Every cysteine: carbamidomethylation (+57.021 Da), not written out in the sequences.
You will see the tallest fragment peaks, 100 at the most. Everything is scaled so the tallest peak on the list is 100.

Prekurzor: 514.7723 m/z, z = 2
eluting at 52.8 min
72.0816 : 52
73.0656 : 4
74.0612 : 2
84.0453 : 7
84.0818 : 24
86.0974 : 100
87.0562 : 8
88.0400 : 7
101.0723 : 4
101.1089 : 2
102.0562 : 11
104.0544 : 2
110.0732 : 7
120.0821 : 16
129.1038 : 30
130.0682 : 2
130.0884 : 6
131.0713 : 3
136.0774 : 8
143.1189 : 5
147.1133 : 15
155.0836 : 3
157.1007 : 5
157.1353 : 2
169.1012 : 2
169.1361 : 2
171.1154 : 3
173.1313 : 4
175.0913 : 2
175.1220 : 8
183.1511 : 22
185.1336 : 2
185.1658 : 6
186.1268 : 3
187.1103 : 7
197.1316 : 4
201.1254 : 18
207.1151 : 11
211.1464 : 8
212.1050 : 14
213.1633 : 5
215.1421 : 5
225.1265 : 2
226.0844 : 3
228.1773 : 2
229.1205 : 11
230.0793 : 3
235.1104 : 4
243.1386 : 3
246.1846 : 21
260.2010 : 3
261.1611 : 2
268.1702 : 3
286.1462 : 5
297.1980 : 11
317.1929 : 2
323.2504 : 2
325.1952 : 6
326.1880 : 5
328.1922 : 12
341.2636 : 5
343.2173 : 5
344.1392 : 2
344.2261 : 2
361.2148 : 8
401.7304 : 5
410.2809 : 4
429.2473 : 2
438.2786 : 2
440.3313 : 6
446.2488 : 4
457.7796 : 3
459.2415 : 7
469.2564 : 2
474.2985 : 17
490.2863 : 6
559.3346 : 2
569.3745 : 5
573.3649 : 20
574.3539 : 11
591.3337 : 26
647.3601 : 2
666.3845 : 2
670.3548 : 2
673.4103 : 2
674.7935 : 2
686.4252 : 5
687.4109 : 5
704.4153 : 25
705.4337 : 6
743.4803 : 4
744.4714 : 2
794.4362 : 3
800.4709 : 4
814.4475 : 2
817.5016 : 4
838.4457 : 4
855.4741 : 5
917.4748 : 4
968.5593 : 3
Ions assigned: no ion series assigned
Proposed peptide: not identified
Neutral mass: 1027.530 Da

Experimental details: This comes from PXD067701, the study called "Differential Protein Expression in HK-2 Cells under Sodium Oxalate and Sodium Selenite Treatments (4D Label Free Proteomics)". Taxon: Homo sapiens. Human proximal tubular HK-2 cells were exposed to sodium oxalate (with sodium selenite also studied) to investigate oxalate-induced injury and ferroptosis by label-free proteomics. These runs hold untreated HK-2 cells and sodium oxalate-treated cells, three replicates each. The sample: strain: HK-2; material: cells. Protein cleavage by trypsin. Instrument = Q Exactive; fragmentation = HCD.